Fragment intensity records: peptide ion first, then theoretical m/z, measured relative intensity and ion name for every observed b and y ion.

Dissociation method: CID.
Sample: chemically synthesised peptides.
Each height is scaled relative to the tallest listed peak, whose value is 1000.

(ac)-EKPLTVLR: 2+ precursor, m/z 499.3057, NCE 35
(826.551 40) [y7]  (823.492 20) [b7]  (710.408 10) [b6]  (698.456 1000) [y6]  (601.403 90) [y5]  (510.292 20) [b4]
(488.319 90) [y4]  (413.779 660) [y7 2+]  (397.208 30) [b3]  (387.271 40) [y3]  (349.732 110) [y6 2+]  (300.155 20) [b2]
(288.203 30) [y2]  (175.119 30) [y1]

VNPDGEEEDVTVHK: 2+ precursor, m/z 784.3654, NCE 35
(1354.612 70) [y12]  (1142.532 50) [y10]  (1085.511 10) [y9]  (1084.443 10) [b10]  (985.375 10) [b9]  (956.468 40) [y8]
(827.426 20) [y7]  (734.831 60) [y13 2+]  (698.383 20) [y6]  (677.810 1000) [y12 2+]  (583.356 20) [y5]  (571.770 30) [y10 2+]
(484.288 30) [y4]  (284.172 10) [y2]

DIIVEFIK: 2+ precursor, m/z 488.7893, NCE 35
(830.466 40) [b7]  (748.460 1000) [y6]  (717.382 10) [b6]  (635.376 380) [y5]  (570.313 10) [b5]  (536.308 80) [y4]
(441.271 50) [b4]  (407.265 20) [y3]  (374.734 70) [y6 2+]  (342.202 140) [b3]  (229.118 340) [b2]

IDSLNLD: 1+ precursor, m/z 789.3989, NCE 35
(676.315 30) [y6]  (656.361 1000) [b6]  (561.288 100) [y5]  (543.277 520) [b5]  (474.256 30) [y4]  (429.234 80) [b4]
(361.172 90) [y3]  (316.150 20) [b3]

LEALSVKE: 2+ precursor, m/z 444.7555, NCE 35
(775.420 70) [y7]  (741.451 110) [b7]  (646.377 1000) [y6]  (613.356 100) [b6]  (575.340 170) [y5]  (514.287 20) [b5]
(462.256 210) [y4]  (427.255 180) [b4]  (388.213 10) [y7 2+]  (375.224 50) [y3]  (371.229 50) [b7 2+]  (314.171 150) [b3]
(276.155 80) [y2]  (243.134 440) [b2]  (148.060 70) [y1]

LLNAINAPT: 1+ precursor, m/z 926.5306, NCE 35
(813.446 20) [y8]  (807.472 160) [b8]  (710.420 1000) [b7]  (700.362 20) [y7]  (639.382 70) [b6]  (586.320 30) [y6]
(525.340 110) [b5]  (515.282 30) [y5]  (412.255 70) [b4]  (341.218 30) [b3]